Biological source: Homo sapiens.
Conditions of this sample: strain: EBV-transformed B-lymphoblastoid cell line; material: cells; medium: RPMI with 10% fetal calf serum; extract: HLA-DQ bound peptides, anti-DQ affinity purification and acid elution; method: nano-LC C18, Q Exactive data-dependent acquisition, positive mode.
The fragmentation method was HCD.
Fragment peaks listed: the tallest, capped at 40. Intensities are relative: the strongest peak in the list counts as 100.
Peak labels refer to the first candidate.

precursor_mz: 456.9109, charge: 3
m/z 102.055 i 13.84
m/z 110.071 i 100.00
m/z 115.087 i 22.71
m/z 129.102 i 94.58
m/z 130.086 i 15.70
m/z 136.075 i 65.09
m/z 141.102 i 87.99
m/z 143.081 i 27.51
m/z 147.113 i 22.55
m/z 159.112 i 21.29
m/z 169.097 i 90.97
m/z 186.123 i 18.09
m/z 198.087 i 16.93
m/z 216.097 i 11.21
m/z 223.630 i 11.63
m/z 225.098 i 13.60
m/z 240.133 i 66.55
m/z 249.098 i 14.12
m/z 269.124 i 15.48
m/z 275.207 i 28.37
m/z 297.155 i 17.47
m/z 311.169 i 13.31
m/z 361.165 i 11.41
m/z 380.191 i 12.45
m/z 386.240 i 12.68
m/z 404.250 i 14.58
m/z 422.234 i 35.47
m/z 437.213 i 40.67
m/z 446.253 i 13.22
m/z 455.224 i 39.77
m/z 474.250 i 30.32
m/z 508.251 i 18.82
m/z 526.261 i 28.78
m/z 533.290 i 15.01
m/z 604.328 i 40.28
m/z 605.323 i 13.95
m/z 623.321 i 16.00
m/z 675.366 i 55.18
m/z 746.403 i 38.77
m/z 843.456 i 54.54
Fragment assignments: {"102.055": "immonium E", "115.087": "internal AA-CO", "129.102": "y1-H2O", "130.086": "y1-NH3", "141.102": "a2", "143.081": "internal AA", "147.113": "y1", "169.097": "b2", "198.087": "internal AGS-H2O", "216.097": "internal AGS", "240.133": "b3", "275.207": "y2", "297.155": "internal PAAG", "311.169": "b4", "386.240": "y3-H2O", "404.250": "y3", "422.234": "y8^2", "437.213": "b6-H2O", "455.224": "b6", "508.251": "b7-H2O", "526.261": "b7", "533.290": "y4", "604.328": "y5", "675.366": "y6", "746.403": "y7", "843.456": "y8"}
Call: APAAGSAPAAAEEKK
How sure: probable
Modified residues: none; Chemical formula: C58H97N17O21; Monoisotopic mass: 1367.7045 Da; Error: +4.7 ppm; Explained intensity: 72%; Protein's organism: Homo sapiens